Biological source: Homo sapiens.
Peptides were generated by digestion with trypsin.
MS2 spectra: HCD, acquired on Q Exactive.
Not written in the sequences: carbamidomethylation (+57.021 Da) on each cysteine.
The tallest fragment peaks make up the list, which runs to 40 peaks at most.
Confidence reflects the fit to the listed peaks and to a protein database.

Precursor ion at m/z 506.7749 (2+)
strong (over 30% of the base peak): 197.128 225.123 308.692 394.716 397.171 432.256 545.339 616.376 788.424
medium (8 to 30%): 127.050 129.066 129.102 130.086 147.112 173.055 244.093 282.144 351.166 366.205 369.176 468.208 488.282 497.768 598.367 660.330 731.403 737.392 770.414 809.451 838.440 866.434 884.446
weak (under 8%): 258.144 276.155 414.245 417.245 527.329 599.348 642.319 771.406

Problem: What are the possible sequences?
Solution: [Gln->pyro-Glu]-QIGDALREK
Reliability: 0.99

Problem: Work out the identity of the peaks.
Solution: 197.128 (a2), 616.376 (y5), 788.424 (y7), 394.716 (y7^2), 308.692 (y5^2), 545.339 (y4), 397.171 (b4), 225.123 (b2), 432.256 (y3), 129.102 (y1-18), 731.403 (y6), 366.205 (y6^2), 147.112 (y1), 866.434 (b8), 737.392 (b7), 130.086 (y1-17), 770.414 (y7-18), 497.768 (p-18^2), 838.440 (a8), 468.208 (b5), 173.055 (int GD), 282.144 (b3), 244.093 (int GDA), 369.176 (a4), 598.367 (y5-18), 258.144 (y2-18), 527.329 (y4-18), 414.245 (y3-18), 599.348 (y5-17), 276.155 (y2)

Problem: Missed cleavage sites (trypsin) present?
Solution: 1 (after R7).

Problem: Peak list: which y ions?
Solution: y1, y2, y3, y4, y5, y6 and y7.